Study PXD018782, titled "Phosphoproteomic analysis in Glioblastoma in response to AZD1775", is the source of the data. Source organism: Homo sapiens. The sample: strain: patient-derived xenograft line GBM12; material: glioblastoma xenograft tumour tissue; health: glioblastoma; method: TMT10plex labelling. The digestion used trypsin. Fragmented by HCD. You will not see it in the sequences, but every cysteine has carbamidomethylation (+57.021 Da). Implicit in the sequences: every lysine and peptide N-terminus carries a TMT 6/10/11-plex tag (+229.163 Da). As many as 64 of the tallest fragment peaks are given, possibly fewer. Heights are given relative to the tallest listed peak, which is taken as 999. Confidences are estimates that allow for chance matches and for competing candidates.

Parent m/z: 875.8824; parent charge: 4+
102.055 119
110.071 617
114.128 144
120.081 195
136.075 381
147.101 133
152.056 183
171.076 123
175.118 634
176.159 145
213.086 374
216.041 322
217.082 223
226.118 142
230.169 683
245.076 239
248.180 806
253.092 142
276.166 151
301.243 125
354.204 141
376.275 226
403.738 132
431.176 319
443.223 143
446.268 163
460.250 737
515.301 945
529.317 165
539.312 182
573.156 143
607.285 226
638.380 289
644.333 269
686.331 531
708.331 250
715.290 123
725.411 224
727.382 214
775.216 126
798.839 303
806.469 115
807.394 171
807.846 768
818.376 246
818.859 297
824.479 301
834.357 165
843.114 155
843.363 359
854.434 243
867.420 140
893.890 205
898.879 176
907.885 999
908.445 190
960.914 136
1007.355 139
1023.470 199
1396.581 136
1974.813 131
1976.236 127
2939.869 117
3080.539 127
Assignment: THAVSVSETDDY(+79.97)AEIIDEEDTYTM(+15.99)PSTR - fairly confident
PTMs: phosphorylation on Y12 and oxidation on M24
Matched intensity: 60%
Bond coverage: 13 of 27
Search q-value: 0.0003
Source protein: Focal adhesion kinase 1 (PTK2, Q05397)
Protein positions: 386-413
Protein's organism: Homo sapiens
Assignments: y1 175.12; y2 276.17; y4 460.25; y5 607.29; y6 708.33; b3 539.31; b4 638.38; b5 725.41; b6 824.48; b11++ 686.33; b12++ 807.85; b13++ 843.36; b14++ 907.89; y4-NH3 443.22; y6-CH4SO 644.33; y7-CH4SO 807.39; y8-CH4SO 908.45; y9-CH4SO 1023.47; y12-CH4SO 1396.58; b5-H2O++ 354.20; b6-H2O 806.47; b6-H2O++ 403.74; b12-H2O++ 798.84; b13-H2O++ 834.36; b14-H2O++ 898.88; int(SE) 217.08; int(DE) 245.08; Imm-E 102.06; Imm-H 110.07; Imm-Y 136.08; Imm-Y(ph) 216.04; whole tag 230.17